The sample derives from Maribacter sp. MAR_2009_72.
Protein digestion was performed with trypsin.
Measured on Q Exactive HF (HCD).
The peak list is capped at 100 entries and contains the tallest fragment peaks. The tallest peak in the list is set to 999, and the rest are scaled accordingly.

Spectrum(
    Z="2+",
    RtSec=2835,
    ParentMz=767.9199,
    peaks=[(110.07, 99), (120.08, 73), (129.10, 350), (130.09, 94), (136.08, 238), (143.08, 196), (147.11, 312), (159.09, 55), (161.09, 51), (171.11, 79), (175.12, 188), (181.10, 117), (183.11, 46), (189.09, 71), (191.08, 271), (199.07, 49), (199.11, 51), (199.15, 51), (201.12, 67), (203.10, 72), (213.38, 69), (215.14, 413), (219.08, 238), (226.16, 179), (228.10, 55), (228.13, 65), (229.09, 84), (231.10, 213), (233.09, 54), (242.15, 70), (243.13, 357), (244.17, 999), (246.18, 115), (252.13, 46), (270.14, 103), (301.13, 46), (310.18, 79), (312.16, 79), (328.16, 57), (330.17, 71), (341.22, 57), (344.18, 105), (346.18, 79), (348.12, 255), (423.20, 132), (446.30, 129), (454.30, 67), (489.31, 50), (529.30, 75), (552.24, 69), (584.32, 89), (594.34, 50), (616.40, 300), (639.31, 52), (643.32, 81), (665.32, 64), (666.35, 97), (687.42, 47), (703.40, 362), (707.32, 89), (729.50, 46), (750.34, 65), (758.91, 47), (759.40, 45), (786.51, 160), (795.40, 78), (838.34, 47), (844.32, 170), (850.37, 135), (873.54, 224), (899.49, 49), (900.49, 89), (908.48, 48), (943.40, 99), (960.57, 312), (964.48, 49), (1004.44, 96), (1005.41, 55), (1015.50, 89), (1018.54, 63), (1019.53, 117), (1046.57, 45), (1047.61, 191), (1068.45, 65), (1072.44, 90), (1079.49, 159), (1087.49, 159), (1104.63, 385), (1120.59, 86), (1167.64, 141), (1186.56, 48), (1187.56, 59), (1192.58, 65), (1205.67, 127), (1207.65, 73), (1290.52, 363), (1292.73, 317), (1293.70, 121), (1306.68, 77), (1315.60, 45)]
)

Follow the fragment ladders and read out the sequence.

The 2+ precursor at m/z 767.9199 corresponds to a neutral mass of 1533.825 Da.

The y-ion series, read from the C-terminus, with a start of 19.018 (water plus a proton):
y1 147.11: +128.09 = K
y2 246.18: +99.07 = V
y4 446.30: +200.12 = a gap that fits L/I + S, or T + V (order open)
y6 616.40: +170.10 = a gap that fits A + V, or G + L/I (order open)
y7 729.50: +113.10 = L/I
y8 786.51: +57.01 = G
y9 873.54: +87.03 = S
y10 960.57: +87.03 = S
y11 1047.61: +87.04 = S
y12 1104.63: +57.02 = G
y13 1205.67: +101.04 = T
Last y ion to whole peptide (MH+): 329.16 = a gap, not read here

b series from the N-terminal end, starting value H+ (1.007):
b2 243.13: +242.12 = a gap that fits E + L/I, or K + N (order open)
b3 330.17: +87.04 = S

Putting the steps together: [gap 242.12]STGSSSGL[gap 170.10][gap 200.12]VK. This is not a full sequence. Any L could be I.

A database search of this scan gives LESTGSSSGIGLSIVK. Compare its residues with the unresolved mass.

LE weighs 242.127, for the gap of 242.12.
GL weighs 170.106, for the gap of 170.10.
SI weighs 200.116, for the gap of 200.12.
Total: 1533.825 Da calculated, 1533.825 Da from the precursor.

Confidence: confident, 99%
Peaks accounted for: 147.11 y1+ | 246.18 y2+ | 446.30 y4+ | 616.40 y6+ | 729.50 y7+ | 786.51 y8+ | 873.54 y9+ | 960.57 y10+ | 1047.61 y11+ | 1104.63 y12+ | 1205.67 y13+ | 243.13 b2+ | 330.17 b3+ | 129.10 y1-H2O+ | 130.09 y1-NH3+ | 594.34 y13-H2O++ | 312.16 b3-H2O+ | 215.14 a2+ | 758.91 prec-H2O++ | 759.40 prec-NH3++ | 228.13 internal-GIG | 341.22 internal-GIGL